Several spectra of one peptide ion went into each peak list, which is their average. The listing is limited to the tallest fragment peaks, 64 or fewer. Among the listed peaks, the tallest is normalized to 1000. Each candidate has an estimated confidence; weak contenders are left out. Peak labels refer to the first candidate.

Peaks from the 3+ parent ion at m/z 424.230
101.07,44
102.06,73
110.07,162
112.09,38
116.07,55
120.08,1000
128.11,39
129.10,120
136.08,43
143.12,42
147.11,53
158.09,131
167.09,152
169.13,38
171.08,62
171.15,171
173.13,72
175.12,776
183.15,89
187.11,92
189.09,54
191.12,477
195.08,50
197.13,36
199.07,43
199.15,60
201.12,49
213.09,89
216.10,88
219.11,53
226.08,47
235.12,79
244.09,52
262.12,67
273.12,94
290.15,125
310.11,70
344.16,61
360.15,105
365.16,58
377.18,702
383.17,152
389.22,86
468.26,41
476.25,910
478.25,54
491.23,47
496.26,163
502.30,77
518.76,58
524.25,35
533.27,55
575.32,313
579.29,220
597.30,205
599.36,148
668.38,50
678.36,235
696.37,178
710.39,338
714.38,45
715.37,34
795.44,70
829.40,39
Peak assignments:
mz,ion
476.25,y4+
175.12,y1+
377.18,y3+
575.32,y5+
678.36,b6-H2O+
579.29,b5-H2O+
597.30,b5+
696.37,b6+
171.15,int(VV-CO)
496.26,b4+
110.07,imm(H)
383.17,b3+
158.09,y1-NH3+
290.15,y2+
360.15,y3-NH3+
273.12,y2-NH3+
187.11,int(VS)
389.22,b7-H2O++
173.13,int(TV-CO)
795.44,b7+
171.08,b2-H2O+
199.15,int(VV)
365.16,b3-H2O+
189.09,b2+
478.25,b4-H2O+
668.38,a6+
201.12,int(TV)
468.26,a4+
112.09,imm(R-NH3)
What it could be:
#1 TSH[+57.0215]ITVVVSDR, probability 0.80
#2 [+57.0215]-TSHITVVVSDR, probability 0.15
Protein's organism: Escherichia coli

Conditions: Sampled organism(s): Escherichia coli. Fragmentation type: HCD.